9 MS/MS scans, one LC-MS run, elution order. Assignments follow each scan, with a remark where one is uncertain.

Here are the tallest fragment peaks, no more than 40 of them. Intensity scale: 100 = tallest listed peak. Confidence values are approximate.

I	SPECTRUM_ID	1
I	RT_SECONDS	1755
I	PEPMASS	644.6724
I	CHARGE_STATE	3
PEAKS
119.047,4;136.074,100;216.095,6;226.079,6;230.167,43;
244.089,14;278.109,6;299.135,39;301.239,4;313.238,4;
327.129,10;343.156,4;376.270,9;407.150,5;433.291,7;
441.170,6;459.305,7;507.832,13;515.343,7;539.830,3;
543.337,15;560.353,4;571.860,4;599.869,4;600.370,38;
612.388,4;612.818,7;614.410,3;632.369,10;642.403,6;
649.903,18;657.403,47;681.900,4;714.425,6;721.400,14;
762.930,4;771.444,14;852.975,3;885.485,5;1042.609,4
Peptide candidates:
  YYNEVGQK(+229.16)PTM(+15.99)K(+229.16), fairly high, 85%
  none of these, very low, 15%
Mods: a TMT 6/10/11-plex tag on K8, oxidation on M11 and a TMT 6/10/11-plex tag on K12
Mass error: -14.2 ppm
Share of listed intensity explained: 77%
Taxon: Mus musculus
Ions assigned: Y immonium (136.074); y4-CH4SO (657.403); cleaved tag (230.167); a2 (299.135); y7-CH4SO++ (600.370); y8-CH4SO++ (649.903); int GQK(+229.16) (543.337); y4 (721.400); y5-CH4SO++ (507.832); y7++ (632.369); b2 (327.129); y1 (376.270); y2-CH4SO (459.305); b3 (441.170); int VGQK(+229.16) (642.403); int YNE (407.150); y3-CH4SO (560.353); y8++ (681.900); int NEV (343.156); y5++ (539.830)

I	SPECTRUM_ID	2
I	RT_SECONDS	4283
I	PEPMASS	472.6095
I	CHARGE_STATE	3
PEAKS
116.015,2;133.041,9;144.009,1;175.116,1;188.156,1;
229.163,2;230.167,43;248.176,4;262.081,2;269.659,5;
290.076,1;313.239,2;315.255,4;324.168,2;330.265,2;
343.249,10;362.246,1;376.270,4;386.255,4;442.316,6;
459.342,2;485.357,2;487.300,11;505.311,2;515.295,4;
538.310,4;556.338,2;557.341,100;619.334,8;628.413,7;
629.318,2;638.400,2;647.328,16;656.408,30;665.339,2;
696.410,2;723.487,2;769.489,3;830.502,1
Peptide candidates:
  (+229.16)-LVDVIC(+57.02)E(-18.01)K(+229.16), fairly high, 90%
Mods: a TMT 6/10/11-plex tag on the N-terminus, carbamidomethylation on C6, dehydration on E7 and a TMT 6/10/11-plex tag on K8
Mass error: -13.6 ppm
Share of listed intensity explained: 80%
Taxon: Mus musculus
Ions assigned: b3 (557.341); cleaved tag (230.167); b4 (656.408); y3 (647.328); y2 (487.300); b1 (343.249); C(cam) immonium (133.041); a4 (628.413); b2 (442.316); y1 (376.270); a1 (315.255); b5 (769.489); y3++ (324.168); y3-H2O (629.318); b4-H2O (638.400)

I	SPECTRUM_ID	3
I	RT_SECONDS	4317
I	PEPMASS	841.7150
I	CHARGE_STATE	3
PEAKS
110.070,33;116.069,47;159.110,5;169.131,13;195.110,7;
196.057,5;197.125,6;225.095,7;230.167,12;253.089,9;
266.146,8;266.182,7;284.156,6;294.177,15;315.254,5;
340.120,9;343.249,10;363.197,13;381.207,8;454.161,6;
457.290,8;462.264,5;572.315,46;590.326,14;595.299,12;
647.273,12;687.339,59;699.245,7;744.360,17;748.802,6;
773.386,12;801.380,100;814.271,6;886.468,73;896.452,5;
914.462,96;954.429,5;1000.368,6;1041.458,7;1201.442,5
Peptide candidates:
  (+229.16)-LNDN(+0.98)GGLPPVSVDTEESHDSNP, fairly high, 90%
Mods: a TMT 6/10/11-plex tag on the N-terminus and deamidation on N4
Mass error: -15.0 ppm
Share of listed intensity explained: 86%
Taxon: Mus musculus
Ions assigned: b6 (801.380); b7 (914.462); a7 (886.468); b4 (687.339); y1 (116.069); b3 (572.315); H immonium (110.070); b5 (744.360); int PPV (294.177); int PV-CO (169.131); cleaved tag (230.167); a6 (773.386); int PPVSVD (595.299); b1 (343.249); int HD (253.089); int SHD (340.120); int PPVS (381.207); b2 (457.290); int PVS-H2O (266.146); int PP (195.110); int SH (225.095); int PVS (284.156); int HDSN (454.161); int PV (197.125); b7-H2O (896.452); a1 (315.254)

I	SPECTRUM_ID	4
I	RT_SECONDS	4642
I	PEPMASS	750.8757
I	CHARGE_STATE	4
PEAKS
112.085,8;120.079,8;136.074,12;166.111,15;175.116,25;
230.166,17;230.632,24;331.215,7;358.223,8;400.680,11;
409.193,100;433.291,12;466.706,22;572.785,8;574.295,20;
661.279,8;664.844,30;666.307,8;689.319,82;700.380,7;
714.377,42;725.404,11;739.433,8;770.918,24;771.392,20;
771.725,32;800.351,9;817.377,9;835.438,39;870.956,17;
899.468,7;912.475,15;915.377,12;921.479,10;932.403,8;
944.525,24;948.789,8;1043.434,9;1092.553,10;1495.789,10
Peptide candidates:
  (+229.16)-QTDDLRGEIAVLEATVQN(+0.98)NQDERR, high, 99%
Mods: a TMT 6/10/11-plex tag on the N-terminus and deamidation on N18
Mass error: -12.5 ppm
Share of listed intensity explained: 85%
Taxon: Mus musculus
Ions assigned: y6++ (409.193); b4 (689.319); b11++ (714.377); b13++ (835.438); y20+++ isotope (771.725); b10++ (664.844); y1 (175.116); b12++ (770.918); y3++ (230.632); y7++ (466.706); b3 (574.295); y20+++ (771.392); cleaved tag (230.166); b14++ (870.956); y2++ (166.111); b15-H2O++ (912.475); y7-NH3 (915.377); y6-NH3++ (400.680); b15++ (921.479); b18++ (1092.553); y8-NH3 (1043.434); y6 (817.377); y6-NH3 (800.351); b1 (358.223); y11++ (666.307); b8++ (572.785); R-NH3 immonium (112.085); y7 (932.403); y2 (331.215)

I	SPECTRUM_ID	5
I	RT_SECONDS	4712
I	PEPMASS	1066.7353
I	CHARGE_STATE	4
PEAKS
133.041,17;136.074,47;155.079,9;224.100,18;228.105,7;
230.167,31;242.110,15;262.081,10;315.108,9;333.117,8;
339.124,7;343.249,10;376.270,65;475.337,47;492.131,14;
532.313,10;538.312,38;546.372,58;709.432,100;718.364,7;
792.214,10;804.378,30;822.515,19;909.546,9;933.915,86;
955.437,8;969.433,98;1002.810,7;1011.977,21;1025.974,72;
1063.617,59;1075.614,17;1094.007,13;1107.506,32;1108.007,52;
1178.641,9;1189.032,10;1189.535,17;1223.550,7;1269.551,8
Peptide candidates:
  (+229.16)-LTC(+57.02)NK(+229.16)PC(+57.02)C(+57.02)DSGDAIYYC(+57.02)ATC(+57.02)SEDPGSIYAVK(+229.16) at M+1, high, 99%
Mods: a TMT 6/10/11-plex tag on the N-terminus, carbamidomethylation on C3, a TMT 6/10/11-plex tag on K5, carbamidomethylation on C7, carbamidomethylation on C8, carbamidomethylation on C17, carbamidomethylation on C20 and a TMT 6/10/11-plex tag on K31
Share of listed intensity explained: 92%
Taxon: Mus musculus
Ions assigned: y4 (709.432); b13++ (969.433); b12++ (933.915); b14++ (1025.974); y1 (376.270); y8 (1063.617); y3 (546.372); b15++ isotope (1108.007); Y immonium (136.074); y2 (475.337); b5++ (538.312); b15++ (1107.506); cleaved tag (230.167); b9++ (804.378); y5 (822.515); int PGS-H2O (224.100); b5 (1075.614); b16++ isotope (1189.535); C(cam) immonium (133.041); int PGS (242.110); int C(+57.02)SED (492.131); y8++ (532.313); int TC(+57.02) (262.081); b1 (343.249); b16++ (1189.032); int C(+57.02)AT-H2O (315.108); y9 (1178.641); y6 (909.546); int PG (155.079); int C(+57.02)AT (333.117); b4 (718.364)

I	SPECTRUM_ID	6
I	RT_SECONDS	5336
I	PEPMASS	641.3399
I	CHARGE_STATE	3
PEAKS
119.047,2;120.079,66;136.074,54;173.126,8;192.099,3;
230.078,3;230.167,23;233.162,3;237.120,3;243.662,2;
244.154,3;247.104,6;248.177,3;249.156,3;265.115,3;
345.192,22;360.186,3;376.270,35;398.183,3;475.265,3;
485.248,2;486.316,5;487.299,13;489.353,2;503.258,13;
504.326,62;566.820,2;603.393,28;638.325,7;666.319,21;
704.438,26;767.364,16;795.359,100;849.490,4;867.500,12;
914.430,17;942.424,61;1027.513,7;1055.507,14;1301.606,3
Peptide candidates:
  (+229.16)-N(+0.98)GTYEFLYTVQK(+229.16), high, 99%
Mods: a TMT 6/10/11-plex tag on the N-terminus, deamidation on N1 and a TMT 6/10/11-plex tag on K12
Mass error: -13.5 ppm
Share of listed intensity explained: 94%
Ions assigned: b5 (795.359); F immonium (120.079); y2 (504.326); b6 (942.424); Y immonium (136.074); y1 (376.270); y3 (603.393); y4 (704.438); cleaved tag (230.167); b1 (345.192); b4 (666.319); a6 (914.430); a5 (767.364); b7 (1055.507); y2-NH3 (487.299); b3 (503.258); y5 (867.500); a4 (638.325); a7 (1027.513); int TY-H2O (247.104); y2-H2O (486.316); y5-H2O (849.490); int TY-CO (237.120); int TY (265.115); y2-NH3++ (244.154); a3 (475.265); b9-H2O (1301.606); b3-H2O (485.248)

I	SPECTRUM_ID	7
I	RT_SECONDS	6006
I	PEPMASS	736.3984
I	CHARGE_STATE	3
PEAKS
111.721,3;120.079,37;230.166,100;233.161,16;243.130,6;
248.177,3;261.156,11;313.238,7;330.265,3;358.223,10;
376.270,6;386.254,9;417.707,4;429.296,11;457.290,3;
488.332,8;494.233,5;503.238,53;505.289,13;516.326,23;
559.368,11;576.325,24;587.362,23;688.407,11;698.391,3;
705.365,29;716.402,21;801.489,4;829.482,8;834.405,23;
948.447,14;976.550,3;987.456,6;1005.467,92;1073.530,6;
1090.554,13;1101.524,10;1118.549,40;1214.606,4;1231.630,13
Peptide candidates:
  (+229.16)-QFAEENGLLFLEAS(-18.01)AK(+229.16), medium, 65%
  none of these, very low, 35%
Ions assigned: cleaved tag (230.166); b7 (1005.467); b8 (1118.549); F immonium (120.079); b4 (705.365); b3 (576.325); y3 (516.326); b5 (834.405); y4 (587.362); y5 (716.402); int LF-CO (233.161); b6 (948.447); b2 (505.289); b9 (1231.630); a8 (1090.554); y2-H2O (429.296); int LF (261.156); b8-NH3 (1101.524); b1 (358.223); y6 (829.482); b7-H2O (987.456); y1 (376.270); int LE (243.130); b9-NH3 (1214.606); y7 (976.550); y5-H2O (698.391)

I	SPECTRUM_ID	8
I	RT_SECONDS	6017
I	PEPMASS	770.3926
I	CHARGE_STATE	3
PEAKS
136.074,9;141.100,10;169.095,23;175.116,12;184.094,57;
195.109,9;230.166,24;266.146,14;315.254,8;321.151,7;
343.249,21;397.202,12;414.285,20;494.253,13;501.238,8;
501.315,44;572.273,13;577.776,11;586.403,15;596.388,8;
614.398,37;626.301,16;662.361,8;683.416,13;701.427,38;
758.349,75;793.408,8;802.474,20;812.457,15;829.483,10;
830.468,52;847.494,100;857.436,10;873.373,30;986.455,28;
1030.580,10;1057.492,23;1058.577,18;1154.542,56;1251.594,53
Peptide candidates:
  (+229.16)-LASLSEK(+100.02)PPAIDWAYYR, fairly high, 90%
Mods: a TMT 6/10/11-plex tag on the N-terminus and succinylation on K7
Mass error: -16.6 ppm
Share of listed intensity explained: 81%
Taxon: Mus musculus
Ions assigned: y5 (758.349); y9 (1154.542); y10 (1251.594); b6 (830.468); b3 (501.315); b5 (701.427); b4 (614.398); y6 (873.373); y7 (986.455); cleaved tag (230.166); y8 (1057.492); int PA (169.095); b1 (343.249); b2 (414.285); a6 (802.474); b7 (1058.577); y10++ (626.301); a4 (586.403); b6-H2O (812.457); int PPA (266.146); int K(+100.02)PPA (494.253); b5-H2O (683.416); y4 (572.273); y1 (175.116); int PAID (397.202); y9++ (577.776); int PA-CO (141.100); a7 (1030.580); int PP (195.109); Y immonium (136.074); y3 (501.238); a1 (315.254); b4-H2O (596.388); b10++ (662.361); y2-NH3 (321.151)

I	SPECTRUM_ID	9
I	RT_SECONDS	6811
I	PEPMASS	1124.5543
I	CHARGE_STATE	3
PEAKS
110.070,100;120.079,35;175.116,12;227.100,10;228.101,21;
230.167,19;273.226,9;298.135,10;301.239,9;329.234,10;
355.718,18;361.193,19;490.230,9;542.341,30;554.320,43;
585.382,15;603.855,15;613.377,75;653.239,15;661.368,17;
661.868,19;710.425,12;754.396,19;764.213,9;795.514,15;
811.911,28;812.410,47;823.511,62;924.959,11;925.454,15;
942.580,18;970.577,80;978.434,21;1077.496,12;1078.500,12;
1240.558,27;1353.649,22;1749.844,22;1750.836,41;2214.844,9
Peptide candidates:
  (+229.16)-VVNAPIFHVN(+0.98)ADDPEAVIYVC(+57.02)SVAAEWR, high, 99%
Mods: a TMT 6/10/11-plex tag on the N-terminus, deamidation on N10 and carbamidomethylation on C21
Mass error: -13.3 ppm
Share of listed intensity explained: 92%
Taxon: Mus musculus
Ions assigned: H immonium (110.070); b7 (970.577); b4 (613.377); b6 (823.511); b13++ isotope (812.410); b8++ (554.320); y15 isotope (1750.836); F immonium (120.079); b3 (542.341); b13++ (811.911); y10 (1240.558); y11 (1353.649); y15 (1749.844); y8 (978.434); cleaved tag (230.167); b12++ (754.396); y2 (361.193); b10++ isotope (661.868); a7 (942.580); b10++ (661.368); a6 (795.514); b9++ (603.855); a4 (585.382); b15++ isotope (925.454); b5 (710.425); y1 (175.116); y9 isotope (1078.500); y9 (1077.496); b15++ (924.959); b1 (329.234); int PEA (298.135); int PE (227.100); a1 (301.239); y3 (490.230)

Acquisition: Sample: Mus musculus. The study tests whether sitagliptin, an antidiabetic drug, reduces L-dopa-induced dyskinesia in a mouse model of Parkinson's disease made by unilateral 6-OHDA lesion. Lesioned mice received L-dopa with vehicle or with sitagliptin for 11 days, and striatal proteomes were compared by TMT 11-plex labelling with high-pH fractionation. Recorded for this sample: run type: fraction series; material: striatum; mixed conditions: vehicle + L-dopa and sitagliptin + L-dopa; fraction: fraction 01. Digested with trypsin. Instrument: Orbitrap Exploris 240, HCD.